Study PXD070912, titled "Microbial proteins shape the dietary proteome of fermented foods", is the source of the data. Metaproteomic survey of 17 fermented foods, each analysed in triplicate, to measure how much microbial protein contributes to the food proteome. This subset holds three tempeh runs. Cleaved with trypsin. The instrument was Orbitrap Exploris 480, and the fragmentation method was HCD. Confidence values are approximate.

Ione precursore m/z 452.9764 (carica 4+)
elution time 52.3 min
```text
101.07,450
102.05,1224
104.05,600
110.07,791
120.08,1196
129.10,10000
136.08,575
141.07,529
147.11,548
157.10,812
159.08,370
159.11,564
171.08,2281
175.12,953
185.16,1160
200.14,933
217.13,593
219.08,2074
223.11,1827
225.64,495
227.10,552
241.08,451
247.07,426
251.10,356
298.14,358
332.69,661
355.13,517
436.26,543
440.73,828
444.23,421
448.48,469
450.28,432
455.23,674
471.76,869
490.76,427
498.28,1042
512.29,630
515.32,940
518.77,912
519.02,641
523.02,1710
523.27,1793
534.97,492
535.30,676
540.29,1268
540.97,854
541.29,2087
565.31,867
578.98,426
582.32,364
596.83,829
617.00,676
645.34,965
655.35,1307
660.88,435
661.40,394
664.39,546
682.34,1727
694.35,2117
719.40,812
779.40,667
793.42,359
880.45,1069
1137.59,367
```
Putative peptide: DMAKPEASVTDVDFKR
Conf.: very strong
Modifications: none
Molecular formula: C77H125N21O27S
Monoisotopic mass: 1807.8774 Da
Precursor error: -0.5 ppm
Bonds covered: 9 of 15
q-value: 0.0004
Marked peaks: [(102.05, "imm(E)"), (104.05, "imm(M)"), (120.08, "imm(F)"), (175.12, "y1"), (217.13, "y3-NH3 2+"), (219.08, "a2"), (225.64, "y3 2+"), (247.07, "b2"), (298.14, "internal-PEA"), (332.69, "y5 2+"), (440.73, "y7 2+"), (450.28, "y3"), (455.23, "y12 3+"), (565.31, "y4"), (682.34, "y12 2+"), (779.40, "y6"), (880.45, "y7"), (1137.59, "y10")]